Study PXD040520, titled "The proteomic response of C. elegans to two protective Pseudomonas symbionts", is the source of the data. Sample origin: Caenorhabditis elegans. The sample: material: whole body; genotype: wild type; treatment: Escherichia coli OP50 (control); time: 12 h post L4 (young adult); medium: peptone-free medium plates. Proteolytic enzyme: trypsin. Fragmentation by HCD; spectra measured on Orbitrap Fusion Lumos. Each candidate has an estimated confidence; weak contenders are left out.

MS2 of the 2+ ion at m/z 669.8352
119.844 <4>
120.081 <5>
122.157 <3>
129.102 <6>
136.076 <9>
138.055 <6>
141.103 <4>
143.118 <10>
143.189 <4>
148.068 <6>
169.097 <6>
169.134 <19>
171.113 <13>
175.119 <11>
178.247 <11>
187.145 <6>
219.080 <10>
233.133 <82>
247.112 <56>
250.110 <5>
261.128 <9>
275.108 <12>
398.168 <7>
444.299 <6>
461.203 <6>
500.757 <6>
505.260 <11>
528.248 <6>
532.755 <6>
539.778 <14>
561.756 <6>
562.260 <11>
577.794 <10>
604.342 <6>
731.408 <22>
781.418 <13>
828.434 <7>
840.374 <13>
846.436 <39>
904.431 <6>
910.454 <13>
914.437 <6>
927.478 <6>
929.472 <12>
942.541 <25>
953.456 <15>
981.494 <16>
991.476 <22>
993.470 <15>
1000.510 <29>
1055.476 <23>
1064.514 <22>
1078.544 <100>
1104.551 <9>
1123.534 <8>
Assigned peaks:
  505.260 y5
  781.418 y7
  910.454 y8
  981.494 y9
  1078.544 y10
  539.778 y10++
  261.128 b2
  1064.514 b9
  129.102 y1-H2O
  1000.510 b9-CH4SO
  233.133 a2
  461.203 PAEY internal
  136.076 imm. Y
Ranking:
* M[+15.9949]IPAEYITEGAK (99%)
Modified residues: oxidation on M1 | Matched intensity: 40% | Backbone bonds with an ion: 6 of 11 | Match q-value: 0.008 | Protein: Transthyretin-like family protein (ttr-14, Q22192) | Position in protein: 104-115 | Organism: Caenorhabditis elegans | Observed mass: 1337.656 Da